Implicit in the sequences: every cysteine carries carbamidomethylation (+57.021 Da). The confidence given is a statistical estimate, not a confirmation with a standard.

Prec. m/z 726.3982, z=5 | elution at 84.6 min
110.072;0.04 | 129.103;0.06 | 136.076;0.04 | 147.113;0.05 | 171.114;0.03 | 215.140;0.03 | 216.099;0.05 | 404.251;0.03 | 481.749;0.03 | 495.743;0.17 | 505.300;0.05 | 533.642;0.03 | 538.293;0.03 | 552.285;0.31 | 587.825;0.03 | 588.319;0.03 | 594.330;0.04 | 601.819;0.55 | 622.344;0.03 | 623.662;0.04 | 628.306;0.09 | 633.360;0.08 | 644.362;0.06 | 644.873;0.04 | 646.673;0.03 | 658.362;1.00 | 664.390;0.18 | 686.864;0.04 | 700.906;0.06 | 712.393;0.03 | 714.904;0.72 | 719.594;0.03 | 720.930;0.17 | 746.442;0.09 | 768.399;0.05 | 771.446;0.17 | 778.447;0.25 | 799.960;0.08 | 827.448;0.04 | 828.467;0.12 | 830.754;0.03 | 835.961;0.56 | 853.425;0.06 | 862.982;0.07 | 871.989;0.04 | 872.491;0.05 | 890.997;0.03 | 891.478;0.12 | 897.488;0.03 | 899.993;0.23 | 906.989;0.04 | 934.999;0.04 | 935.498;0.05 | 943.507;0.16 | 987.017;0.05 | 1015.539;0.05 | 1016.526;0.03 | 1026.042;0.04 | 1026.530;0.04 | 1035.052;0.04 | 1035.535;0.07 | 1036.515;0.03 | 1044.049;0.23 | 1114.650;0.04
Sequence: REDQVPQHLVLLLGGSSQDDIGRPATVLQTSGIK
How sure: very high, 99%
Alternative assignments: n/a
Molecular formula: C156H263N47O52; Precursor error: +4.6 ppm; Matched intensity: 87%; Cleavages seen: 22 of 33; Protein: Collagen alpha-3(VI) chain isoform X2 (COL6A3, A0A6J0UD58); Location: 1540-1573
Explained peaks: 110.07 imm. H | 129.10 y1-H2O | 147.11 y1 | 171.11 LG internal | 216.10 SQ internal | 404.25 y4 | 495.74 b8²⁺ | 505.30 y5 | 533.64 b14³⁺ | 552.29 b9²⁺ | 601.82 b10²⁺ | 628.31 b5 | 633.36 y6 | 658.36 b11²⁺ | 664.39 y13²⁺ | 714.90 b12²⁺ | 720.93 y14²⁺ | 746.44 y7 | 771.45 b13²⁺ | 778.45 y15²⁺ | 799.96 b14²⁺ | 827.45 y16-NH3²⁺ | 828.47 b15²⁺ | 835.96 y16²⁺ | 853.43 b7 | 862.98 b16-H2O²⁺ | 871.99 b16²⁺ | 872.49 b16²⁺+i | 891.48 y17-NH3²⁺ | 899.99 y17²⁺ | 906.99 b17-NH3²⁺ | 935.00 y18-NH3²⁺ | 935.50 y18-NH3²⁺+i | 943.51 y18²⁺ | 987.02 y19²⁺ | 1015.54 y20²⁺ | 1035.54 y21-NH3²⁺ | 1044.05 y21²⁺ | 1114.65 y11

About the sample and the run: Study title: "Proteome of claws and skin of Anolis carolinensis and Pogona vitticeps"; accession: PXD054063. Species listed for the study: Anolis carolinensis and Pogona vitticeps. Tissue lysed in urea/thiourea/CHAPSO/DTT at 70 °C, homogenized, reduced, alkylated, SP3 bead cleanup, trypsin/LysC digestion, SPE; nano-LC Ultimate 3000 with Orbitrap Exploris 480 and FAIMS. Enzymatic digestion was performed using trypsin. Note that the data were acquired on Orbitrap Exploris 480 with HCD fragmentation.